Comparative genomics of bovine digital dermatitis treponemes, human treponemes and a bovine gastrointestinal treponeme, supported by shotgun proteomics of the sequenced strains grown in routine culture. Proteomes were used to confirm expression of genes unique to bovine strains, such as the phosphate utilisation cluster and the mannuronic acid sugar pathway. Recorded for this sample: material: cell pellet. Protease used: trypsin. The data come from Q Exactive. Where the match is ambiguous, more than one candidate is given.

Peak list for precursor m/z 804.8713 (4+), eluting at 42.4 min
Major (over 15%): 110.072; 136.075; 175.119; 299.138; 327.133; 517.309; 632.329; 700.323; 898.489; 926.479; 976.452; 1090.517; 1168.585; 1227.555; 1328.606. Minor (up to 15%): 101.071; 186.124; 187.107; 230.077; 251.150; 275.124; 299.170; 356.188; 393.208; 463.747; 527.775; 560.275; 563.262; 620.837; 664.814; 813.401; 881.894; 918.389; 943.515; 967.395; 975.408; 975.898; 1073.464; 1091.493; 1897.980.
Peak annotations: 101.071 imm Q | 110.072 imm H | 136.075 imm Y | 175.119 y1 | 186.124 y3-H2O++ | 230.077 ND internal | 251.150 HL internal | 275.124 HH internal | 299.138 a2 | 327.133 b2 | 463.747 b7++ | 517.309 y4 | 527.775 b8++ | 563.262 b4 | 632.329 y5 | 664.814 y11++ | 700.323 b5 | 813.401 b6 | 898.489 a7 | 918.389 y15++ | 926.479 b7 | 975.408 y16++ | 976.452 y8 | 1073.464 y18-NH3++ | 1090.517 y9 | 1168.585 b9 | 1227.555 y10 | 1328.606 y11
Assignment: YYVHHLLQNVNDDNYTHNTQDDQTLR
Probability: 0.99
PTMs: none | Precursor error: -3.0 ppm | Share of listed intensity explained: 88%